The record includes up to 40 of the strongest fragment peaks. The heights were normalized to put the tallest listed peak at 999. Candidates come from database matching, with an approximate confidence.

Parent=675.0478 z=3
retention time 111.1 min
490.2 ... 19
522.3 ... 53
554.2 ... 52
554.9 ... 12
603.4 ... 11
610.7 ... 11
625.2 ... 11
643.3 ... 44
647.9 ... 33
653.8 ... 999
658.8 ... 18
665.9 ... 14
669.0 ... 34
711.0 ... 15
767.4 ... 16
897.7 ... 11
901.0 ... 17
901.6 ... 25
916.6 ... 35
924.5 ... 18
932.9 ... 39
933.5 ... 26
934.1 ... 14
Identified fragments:
916.6  y6
554.2  b5++
669.0  precursor-H2O+++
Top hit: [+229.1629]-EEM[+15.9949]K[+229.1629]DIEALNK[+229.1629]
Confidence: 0.90
Mods: a TMT 6/10/11-plex tag on the N-terminus, oxidation on M3, a TMT 6/10/11-plex tag on K4 and a TMT 6/10/11-plex tag on K11
Chemical formula: C79[13C]12H154N17[15N]3O28S
Theoretical neutral mass: 2022.1276 Da
Observed mass: 2022.122 Da
Residues whose order the peaks leave open: E1-D5, I6-K11

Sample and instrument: Sample: Rattus norvegicus. Experimental condition: strain: Han Wistar (RjHan:WI); time: 12 weeks on diet; diet: CDAA and CSAA animals mixed in one TMT plex. enzyme=trypsin. Spectra from Orbitrap Fusion Lumos, fragmentation method CID. MS2 resolution: low (0.5 m/z tolerance).